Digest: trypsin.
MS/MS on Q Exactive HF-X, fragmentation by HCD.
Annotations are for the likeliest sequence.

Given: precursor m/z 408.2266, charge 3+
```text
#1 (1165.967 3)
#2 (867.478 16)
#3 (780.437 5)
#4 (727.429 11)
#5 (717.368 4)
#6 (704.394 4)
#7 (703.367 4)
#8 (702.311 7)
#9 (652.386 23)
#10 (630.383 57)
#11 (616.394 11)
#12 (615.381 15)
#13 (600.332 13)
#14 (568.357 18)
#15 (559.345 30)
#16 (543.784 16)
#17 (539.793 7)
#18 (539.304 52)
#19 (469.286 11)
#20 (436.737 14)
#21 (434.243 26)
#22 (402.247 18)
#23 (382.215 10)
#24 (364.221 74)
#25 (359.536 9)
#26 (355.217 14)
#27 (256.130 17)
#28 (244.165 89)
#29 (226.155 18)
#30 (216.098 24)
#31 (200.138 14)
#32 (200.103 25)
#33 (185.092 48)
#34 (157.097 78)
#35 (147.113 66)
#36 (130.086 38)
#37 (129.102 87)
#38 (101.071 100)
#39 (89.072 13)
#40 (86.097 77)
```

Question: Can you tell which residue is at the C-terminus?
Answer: The residue is arginine (R).

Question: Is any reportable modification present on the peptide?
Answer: No, nothing to report.

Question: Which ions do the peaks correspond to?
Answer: 402.247 [y3+ +NIR], 539.304 [y4+ +H], 652.386 [y5+ +I], 867.478 [y7+ +SQ], 434.243 [y7++], 382.215 [y6-NH3++], 101.071 [a2+], 86.097 [imm L/I]

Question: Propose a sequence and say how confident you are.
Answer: GAQVSQIHNIR - 99%

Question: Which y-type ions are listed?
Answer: y3, y4, y5 and y7.

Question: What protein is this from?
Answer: GATA zinc finger domain containing 2A (Gatad2a, A0A1I7Q4G8), residues 246 to 256.

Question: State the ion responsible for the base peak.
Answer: m/z 101.071: a2+, the first 2 residues (GA), charge 1+, minus CO.

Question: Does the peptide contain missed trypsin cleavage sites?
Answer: Zero missed sites.